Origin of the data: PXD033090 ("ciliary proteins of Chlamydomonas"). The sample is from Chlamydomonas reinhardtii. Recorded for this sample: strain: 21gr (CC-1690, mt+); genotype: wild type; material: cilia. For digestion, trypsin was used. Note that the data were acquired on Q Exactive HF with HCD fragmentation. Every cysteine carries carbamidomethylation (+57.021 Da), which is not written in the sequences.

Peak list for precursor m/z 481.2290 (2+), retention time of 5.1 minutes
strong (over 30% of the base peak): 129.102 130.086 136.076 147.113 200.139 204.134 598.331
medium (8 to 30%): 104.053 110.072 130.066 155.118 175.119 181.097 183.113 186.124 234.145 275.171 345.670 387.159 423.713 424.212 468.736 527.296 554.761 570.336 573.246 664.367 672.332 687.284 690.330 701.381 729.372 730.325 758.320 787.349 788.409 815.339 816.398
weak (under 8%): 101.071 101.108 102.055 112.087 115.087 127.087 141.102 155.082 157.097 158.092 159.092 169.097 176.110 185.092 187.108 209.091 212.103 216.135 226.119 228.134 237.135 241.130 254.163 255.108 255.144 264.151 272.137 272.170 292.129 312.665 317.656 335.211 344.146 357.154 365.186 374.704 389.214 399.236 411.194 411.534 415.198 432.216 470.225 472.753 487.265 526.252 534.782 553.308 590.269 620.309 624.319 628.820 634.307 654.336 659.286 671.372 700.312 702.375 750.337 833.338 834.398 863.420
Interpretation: DRDWNAGK (high)
Mods: none
Theoretical neutral mass: 960.4413 Da
Error: +2.2 ppm
Matched intensity: 43%
Backbone bonds with an ion: 7 of 7
Precursor neutral mass: 960.443 Da
Peak assignments:
129.102  y1-H2O
147.113  y1
130.086  y1-NH3
204.134  y2
345.670  y6²⁺
687.284  b5
730.325  a6
186.124  y2-H2O
815.339  b7
275.171  y3
758.320  b6
387.159  b3
690.330  y6
787.349  a7
424.212  y7²⁺ M+1
423.713  y7²⁺
573.246  b4
187.108  y2-NH3
255.108  b2-NH3
272.137  b2
101.108  K immonium
112.087  R-NH3 immonium
344.146  b5²⁺
415.198  y7-NH3²⁺
389.214  y4
659.286  a5
159.092  W immonium